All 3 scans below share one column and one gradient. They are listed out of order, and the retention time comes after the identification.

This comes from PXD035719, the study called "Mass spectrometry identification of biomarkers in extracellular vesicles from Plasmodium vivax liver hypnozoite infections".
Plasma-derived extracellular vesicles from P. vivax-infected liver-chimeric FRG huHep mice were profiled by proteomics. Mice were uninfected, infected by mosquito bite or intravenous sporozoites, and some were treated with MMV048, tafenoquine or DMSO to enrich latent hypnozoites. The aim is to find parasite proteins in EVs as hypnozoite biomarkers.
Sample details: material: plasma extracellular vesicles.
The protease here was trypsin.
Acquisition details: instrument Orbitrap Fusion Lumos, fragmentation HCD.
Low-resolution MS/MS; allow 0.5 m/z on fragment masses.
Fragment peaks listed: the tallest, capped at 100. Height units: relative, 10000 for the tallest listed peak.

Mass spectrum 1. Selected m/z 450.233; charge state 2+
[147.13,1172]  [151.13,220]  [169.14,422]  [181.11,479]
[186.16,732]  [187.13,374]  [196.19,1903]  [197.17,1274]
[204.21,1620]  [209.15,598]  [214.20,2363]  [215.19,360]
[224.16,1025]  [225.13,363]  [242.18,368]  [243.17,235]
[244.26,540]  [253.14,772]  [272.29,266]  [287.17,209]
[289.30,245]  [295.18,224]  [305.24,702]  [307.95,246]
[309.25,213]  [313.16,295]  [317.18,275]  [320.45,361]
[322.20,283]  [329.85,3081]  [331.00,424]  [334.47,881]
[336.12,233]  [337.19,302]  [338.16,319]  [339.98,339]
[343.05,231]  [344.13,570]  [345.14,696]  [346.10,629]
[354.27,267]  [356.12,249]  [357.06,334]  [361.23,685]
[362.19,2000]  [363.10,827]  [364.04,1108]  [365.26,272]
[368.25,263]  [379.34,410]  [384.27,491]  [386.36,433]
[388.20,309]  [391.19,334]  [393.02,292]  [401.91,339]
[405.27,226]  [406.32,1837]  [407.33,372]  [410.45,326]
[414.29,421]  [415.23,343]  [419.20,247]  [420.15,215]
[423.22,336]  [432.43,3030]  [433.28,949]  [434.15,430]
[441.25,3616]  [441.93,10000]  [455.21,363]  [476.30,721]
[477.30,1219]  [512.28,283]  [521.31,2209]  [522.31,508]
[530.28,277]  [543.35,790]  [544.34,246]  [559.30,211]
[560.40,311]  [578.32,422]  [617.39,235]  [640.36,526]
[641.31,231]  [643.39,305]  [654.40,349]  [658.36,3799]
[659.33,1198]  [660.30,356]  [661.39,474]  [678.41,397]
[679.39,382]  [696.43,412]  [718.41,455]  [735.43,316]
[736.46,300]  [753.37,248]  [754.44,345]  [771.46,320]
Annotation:
147.13: y1
204.21: y2
214.20: a2
224.16: b2-H2O
242.18: b2
305.24: y3
329.85: y6 2+
361.23: b3-H2O
362.19: b3-NH3
379.34: b3
406.32: y4
407.33: y4 M+1
441.25: parent-H2O 2+
476.30: b4-H2O
477.30: b4-NH3
521.31: y5
522.31: y5 M+1
578.32: b5-NH3
640.36: y6-H2O
658.36: y6
659.33: y6 M+1
678.41: b6-H2O
696.43: b6
735.43: b7-H2O
754.44: y7-NH3
771.46: y7
Proposed peptide: QIHDTTGK (99%)
RT: 16.6 min

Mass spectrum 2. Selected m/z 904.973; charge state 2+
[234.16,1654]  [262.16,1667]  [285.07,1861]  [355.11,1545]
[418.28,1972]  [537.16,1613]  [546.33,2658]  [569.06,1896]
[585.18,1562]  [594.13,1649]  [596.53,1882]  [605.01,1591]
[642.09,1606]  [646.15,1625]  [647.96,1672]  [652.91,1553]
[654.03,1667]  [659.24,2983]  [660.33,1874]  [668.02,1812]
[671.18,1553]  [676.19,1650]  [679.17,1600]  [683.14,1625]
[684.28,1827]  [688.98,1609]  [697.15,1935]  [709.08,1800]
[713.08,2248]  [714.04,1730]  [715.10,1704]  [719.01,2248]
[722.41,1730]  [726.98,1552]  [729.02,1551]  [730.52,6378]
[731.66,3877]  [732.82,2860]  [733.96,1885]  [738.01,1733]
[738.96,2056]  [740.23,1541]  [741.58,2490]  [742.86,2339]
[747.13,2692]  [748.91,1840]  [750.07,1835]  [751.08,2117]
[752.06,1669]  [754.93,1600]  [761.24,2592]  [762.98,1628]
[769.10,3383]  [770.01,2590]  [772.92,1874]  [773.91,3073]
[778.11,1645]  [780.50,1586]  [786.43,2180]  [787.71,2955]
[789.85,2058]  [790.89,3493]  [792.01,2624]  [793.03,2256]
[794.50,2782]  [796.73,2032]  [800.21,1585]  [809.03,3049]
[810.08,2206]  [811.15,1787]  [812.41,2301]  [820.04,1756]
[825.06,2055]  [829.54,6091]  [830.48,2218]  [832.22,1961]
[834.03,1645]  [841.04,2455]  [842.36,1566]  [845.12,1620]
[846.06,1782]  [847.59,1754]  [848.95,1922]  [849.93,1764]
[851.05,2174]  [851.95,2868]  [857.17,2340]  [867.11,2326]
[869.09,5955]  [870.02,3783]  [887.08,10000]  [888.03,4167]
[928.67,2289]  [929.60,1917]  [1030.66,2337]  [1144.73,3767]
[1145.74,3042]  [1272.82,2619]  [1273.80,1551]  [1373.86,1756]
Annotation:
234.16: y2 or a3
262.16: b3
418.28: y4
537.16: b6
546.33: y5
730.52: y7
731.66: y7 M+1
780.50: b8
829.54: y8
830.48: y8 M+1
928.67: y9
1144.73: y11
1145.74: y11 M+1
1272.82: y12
1273.80: y12 M+1
1373.86: y13
Proposed peptide: GGFSSTQDTVVALQALSK (99%)
RT: 88.2 min

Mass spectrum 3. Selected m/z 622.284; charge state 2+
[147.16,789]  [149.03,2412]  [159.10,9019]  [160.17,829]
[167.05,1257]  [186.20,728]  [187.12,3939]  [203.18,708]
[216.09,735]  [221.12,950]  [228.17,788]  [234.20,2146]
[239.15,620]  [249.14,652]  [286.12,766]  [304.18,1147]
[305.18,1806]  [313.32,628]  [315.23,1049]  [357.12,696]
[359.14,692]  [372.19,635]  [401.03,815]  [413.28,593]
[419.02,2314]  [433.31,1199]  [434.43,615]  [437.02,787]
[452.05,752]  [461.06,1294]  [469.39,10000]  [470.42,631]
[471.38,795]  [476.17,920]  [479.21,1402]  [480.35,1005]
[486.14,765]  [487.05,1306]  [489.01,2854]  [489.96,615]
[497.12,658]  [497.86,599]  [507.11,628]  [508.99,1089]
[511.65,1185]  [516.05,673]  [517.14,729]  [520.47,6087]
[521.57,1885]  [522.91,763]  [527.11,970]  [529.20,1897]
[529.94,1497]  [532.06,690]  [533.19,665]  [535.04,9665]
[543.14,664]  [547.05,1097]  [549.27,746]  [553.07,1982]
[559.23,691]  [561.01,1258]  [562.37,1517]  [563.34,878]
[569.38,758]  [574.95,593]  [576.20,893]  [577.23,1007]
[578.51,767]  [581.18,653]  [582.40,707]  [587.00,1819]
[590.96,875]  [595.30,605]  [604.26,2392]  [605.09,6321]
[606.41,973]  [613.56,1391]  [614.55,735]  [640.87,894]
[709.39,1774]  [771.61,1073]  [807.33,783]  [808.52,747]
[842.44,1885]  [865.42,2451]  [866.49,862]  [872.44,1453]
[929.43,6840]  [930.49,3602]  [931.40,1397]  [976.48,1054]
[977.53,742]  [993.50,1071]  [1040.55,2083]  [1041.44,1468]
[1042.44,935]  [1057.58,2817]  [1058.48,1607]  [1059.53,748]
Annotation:
147.16: y1
159.10: a2
187.12: b2
216.09: y2-H2O
234.20: y2
305.18: y3
315.23: b3
372.19: b4
433.31: y4
520.47: y9-H2O 2+
562.37: y5
613.56: parent-H2O 2+
709.39: y6
872.44: y7
929.43: y8
930.49: y8 M+1
993.50: b9-NH3
1057.58: y9
1058.48: y9 M+1
Proposed peptide: SVQGYM[Oxidation]EQASK (99%)
RT: 18.0 min